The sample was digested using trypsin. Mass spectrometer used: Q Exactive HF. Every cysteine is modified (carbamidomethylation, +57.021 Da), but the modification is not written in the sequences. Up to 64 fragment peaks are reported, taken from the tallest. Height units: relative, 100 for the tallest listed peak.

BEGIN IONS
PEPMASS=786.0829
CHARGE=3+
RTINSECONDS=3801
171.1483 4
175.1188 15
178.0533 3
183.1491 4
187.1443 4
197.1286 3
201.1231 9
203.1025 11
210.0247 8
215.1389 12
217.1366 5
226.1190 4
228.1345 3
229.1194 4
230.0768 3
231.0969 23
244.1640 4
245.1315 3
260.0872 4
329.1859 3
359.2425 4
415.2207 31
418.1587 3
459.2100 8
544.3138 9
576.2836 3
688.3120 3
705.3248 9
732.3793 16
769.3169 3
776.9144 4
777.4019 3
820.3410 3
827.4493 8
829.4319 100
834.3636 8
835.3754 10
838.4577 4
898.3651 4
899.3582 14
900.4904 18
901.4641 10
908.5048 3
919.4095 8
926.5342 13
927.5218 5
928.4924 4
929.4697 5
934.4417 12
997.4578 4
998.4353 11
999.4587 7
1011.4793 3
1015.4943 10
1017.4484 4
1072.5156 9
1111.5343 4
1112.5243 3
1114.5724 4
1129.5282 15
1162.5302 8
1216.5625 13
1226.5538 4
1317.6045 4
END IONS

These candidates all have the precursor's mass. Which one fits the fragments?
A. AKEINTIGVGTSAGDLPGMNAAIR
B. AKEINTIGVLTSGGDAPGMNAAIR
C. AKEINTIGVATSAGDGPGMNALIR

Answer: B

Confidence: confident, 99%
What each peak is: 829.43 (y8), 415.22 (y8 2+), 732.38 (y7), 175.12 (y1), 1129.53 (y12), 1216.56 (y13), 926.53 (b9), 215.14 (int TI), 1015.49 (y10), 544.31 (y5), 1072.52 (y11), 827.45 (b8), 1317.60 (y14), 187.14 (int TI-CO), 226.12 (int APG), 1111.53 (y12-H2O), 359.24 (y3), 228.13 (int IN), 230.08 (int GGD), 329.19 (b3), 1112.52 (y12-NH3), 197.13 (int TI-H2O), 908.50 (b9-H2O)